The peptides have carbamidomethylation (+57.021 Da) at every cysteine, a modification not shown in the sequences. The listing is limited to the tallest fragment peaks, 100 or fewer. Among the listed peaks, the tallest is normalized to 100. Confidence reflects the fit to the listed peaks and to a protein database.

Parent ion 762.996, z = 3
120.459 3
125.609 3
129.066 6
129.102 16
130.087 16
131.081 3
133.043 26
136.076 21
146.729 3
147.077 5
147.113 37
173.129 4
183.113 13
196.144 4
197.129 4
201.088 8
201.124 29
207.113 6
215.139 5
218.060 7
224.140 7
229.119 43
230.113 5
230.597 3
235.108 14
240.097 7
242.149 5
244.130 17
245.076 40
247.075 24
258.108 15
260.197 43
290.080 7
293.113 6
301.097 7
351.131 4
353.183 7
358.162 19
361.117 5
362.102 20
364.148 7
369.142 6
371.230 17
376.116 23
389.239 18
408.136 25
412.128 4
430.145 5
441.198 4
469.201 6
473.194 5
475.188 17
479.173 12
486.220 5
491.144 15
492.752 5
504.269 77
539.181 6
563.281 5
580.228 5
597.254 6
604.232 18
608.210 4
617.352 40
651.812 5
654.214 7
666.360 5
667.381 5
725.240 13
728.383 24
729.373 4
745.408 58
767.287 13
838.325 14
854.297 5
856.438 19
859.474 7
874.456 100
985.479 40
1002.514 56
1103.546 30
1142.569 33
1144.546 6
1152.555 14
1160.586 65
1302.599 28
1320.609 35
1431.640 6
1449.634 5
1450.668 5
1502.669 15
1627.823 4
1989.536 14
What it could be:
- LDMDEYAECGTQEQIDEIK [99%]
Mods: only the fixed ones
Cleavages seen: 16 of 18
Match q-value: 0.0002
Order not fixed by the main ion series: L1-D2, M3-D4
Identified fragments: {"147.113": "y1", "260.197": "y2", "389.239": "y3", "504.269": "y4", "617.352": "y5", "745.408": "y6", "874.456": "y7", "1002.514": "y8", "1103.546": "y9", "1160.586": "y10", "1320.609": "y11", "1449.634": "y12", "229.119": "b2", "475.188": "b4", "604.232": "b5", "767.287": "b6", "838.325": "b7", "129.102": "y1-18", "130.087": "y1-17", "371.230": "y3-18", "728.383": "y6-17", "856.438": "y7-18", "985.479": "y8-17", "492.752": "y8-18(2+)", "1142.569": "y10-18", "1302.599": "y11-18", "651.812": "y11-18(2+)", "1431.640": "y12-18", "1502.669": "y13-18", "201.124": "a2", "201.088": "int AE", "207.113": "int YA-28", "218.060": "int CG", "230.113": "int TQ", "235.108": "int YA", "240.097": "int QE-18", "242.149": "int QI", "245.076": "int DE", "247.075": "int DM", "258.108": "int QE", "290.080": "int EC", "293.113": "int EY", "358.162": "int IDE", "361.117": "int AEC", "362.102": "int DMD", "376.116": "int MDE", "486.220": "int EQID", "491.144": "int DMDE", "539.181": "int MDEY", "133.043": "imm(C(cam))", "136.076": "imm(Y)"}

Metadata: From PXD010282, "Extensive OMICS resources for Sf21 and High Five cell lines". Organisms in this study: Spodoptera frugiperda and Trichoplusia ni. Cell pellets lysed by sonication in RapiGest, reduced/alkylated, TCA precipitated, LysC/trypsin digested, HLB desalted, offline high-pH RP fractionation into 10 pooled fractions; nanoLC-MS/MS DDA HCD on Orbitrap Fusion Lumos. Conditions of this sample: strain: High Five; material: cells; extract: tryptic peptides, high pH reversed-phase prefractionated; method: MaxQuant Andromeda peak list, HCD FTMS. Enzyme: trypsin. Processing: isotope clusters collapsed and converted to charge 1; other peaks left as measured.